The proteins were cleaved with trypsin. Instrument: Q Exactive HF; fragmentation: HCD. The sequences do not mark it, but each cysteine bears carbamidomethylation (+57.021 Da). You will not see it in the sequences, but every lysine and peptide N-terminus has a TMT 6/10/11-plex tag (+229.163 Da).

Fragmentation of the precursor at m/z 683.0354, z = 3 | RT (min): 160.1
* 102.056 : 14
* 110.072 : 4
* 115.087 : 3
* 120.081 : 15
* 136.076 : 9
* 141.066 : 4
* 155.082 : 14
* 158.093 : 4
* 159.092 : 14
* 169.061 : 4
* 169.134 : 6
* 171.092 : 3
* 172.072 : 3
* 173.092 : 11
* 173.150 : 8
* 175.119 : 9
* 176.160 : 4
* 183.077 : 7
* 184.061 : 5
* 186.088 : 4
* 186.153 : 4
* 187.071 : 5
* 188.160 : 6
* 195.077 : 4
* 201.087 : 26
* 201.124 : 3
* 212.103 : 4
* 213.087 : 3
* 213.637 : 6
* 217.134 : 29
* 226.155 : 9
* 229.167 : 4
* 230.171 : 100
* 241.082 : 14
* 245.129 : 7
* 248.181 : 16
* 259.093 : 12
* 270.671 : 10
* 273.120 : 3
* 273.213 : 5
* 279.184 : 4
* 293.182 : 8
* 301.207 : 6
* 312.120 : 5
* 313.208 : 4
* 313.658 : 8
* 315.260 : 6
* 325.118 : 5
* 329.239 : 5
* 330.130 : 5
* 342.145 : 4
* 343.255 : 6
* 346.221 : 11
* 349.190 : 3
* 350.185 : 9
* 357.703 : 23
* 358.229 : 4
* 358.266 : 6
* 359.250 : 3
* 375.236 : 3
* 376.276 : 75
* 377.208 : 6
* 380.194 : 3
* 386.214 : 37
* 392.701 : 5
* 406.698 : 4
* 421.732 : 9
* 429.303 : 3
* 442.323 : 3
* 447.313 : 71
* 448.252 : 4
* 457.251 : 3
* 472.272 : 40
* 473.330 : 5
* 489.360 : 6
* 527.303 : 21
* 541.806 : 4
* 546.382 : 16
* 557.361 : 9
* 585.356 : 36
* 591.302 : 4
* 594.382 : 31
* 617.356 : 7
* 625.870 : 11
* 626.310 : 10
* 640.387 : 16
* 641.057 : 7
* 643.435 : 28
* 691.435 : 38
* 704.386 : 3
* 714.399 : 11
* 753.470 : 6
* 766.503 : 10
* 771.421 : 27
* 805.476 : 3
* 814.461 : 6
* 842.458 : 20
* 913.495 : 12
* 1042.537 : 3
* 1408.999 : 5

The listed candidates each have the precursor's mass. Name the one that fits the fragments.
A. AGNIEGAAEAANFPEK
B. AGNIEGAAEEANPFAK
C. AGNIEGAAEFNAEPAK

(B)
Matched b and y ions per candidate: 10 for A, 15 for B and 11 for C.

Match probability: 0.99
Fragment assignments: 102.056 E immonium, 120.081 F immonium, 230.171 tag ion, 273.213 a1, 301.207 b1, 312.120 internal AEE-H2O, 330.130 internal AEE, 346.221 y4 2+, 358.229 b2, 358.266 y1-H2O, 359.250 y1-NH3, 376.276 y1, 429.303 y2-H2O, 447.313 y2, 472.272 b3, 557.361 a4, 585.356 b4, 594.382 y3, 691.435 y4, 714.399 b5, 771.421 b6, 805.476 y5, 814.461 a7, 842.458 b7, 913.495 b8, 1042.537 b9